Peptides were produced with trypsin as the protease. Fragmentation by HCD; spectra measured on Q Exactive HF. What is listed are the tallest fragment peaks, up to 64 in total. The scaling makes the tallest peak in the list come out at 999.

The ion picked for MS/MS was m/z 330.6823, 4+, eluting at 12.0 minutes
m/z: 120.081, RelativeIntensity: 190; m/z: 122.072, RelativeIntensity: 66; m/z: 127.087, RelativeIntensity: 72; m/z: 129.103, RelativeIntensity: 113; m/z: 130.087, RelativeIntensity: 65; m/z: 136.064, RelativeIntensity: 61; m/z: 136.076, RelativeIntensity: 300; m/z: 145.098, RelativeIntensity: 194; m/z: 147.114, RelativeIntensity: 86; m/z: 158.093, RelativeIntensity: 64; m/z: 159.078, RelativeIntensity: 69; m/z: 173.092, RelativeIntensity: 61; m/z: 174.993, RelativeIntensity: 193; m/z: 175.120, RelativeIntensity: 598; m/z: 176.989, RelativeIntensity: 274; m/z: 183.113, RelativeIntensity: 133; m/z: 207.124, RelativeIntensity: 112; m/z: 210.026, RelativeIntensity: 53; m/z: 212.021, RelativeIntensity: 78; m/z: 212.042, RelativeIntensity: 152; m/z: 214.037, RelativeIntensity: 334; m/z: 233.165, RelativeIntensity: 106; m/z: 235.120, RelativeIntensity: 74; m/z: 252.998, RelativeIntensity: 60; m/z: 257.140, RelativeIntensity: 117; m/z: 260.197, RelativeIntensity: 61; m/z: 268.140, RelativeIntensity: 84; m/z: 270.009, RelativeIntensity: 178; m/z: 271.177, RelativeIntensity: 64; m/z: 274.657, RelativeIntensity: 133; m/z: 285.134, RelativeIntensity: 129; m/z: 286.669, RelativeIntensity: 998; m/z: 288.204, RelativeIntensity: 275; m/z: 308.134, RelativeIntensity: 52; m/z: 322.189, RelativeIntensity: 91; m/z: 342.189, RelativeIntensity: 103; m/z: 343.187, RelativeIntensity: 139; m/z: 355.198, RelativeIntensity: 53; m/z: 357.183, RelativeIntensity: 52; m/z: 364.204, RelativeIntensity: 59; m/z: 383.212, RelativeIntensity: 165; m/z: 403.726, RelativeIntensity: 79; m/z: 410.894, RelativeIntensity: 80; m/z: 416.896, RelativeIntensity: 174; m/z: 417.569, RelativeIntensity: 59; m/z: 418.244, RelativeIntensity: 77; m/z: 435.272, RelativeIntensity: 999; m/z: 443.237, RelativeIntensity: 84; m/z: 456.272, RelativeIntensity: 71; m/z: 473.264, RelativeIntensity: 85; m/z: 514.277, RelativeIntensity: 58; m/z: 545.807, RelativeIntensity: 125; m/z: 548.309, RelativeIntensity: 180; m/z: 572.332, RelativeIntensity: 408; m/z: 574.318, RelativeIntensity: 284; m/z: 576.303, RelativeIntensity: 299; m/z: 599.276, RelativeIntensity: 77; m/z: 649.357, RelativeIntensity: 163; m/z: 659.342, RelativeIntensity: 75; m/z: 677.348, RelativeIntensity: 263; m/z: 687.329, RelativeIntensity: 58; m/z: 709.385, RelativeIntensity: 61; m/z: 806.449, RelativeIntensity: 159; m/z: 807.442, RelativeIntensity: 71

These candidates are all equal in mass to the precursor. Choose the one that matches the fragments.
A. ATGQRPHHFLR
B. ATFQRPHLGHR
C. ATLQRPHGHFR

Which one? A, ATGQRPHHFLR. Matches among the b and y ions: 16 for A, 5 for B and 6 for C.

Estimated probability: 0.99
Identified fragments: y3 (435.272), y4++ (286.669), y1 (175.120), y4 (572.332), y9++ (574.318), y2 (288.204), a2 (145.098), imm. F (120.081), y10+++ (416.896), y9+++ (383.212), y6 (806.449), internal-HF (285.134), y8++ (545.807), internal-HF-CO (257.140), internal-PH-CO (207.124), internal-GQR (342.189), y7-NH3++ (473.264), internal-TGQR (443.237), y6++ (403.726), y3-NH3 (418.244), internal-PH (235.120), internal-TG (159.078), y2-NH3 (271.177), y1-NH3 (158.093), b2 (173.092), y5 (709.385), y8+++ (364.204), b5 (514.277), y5++ (355.198)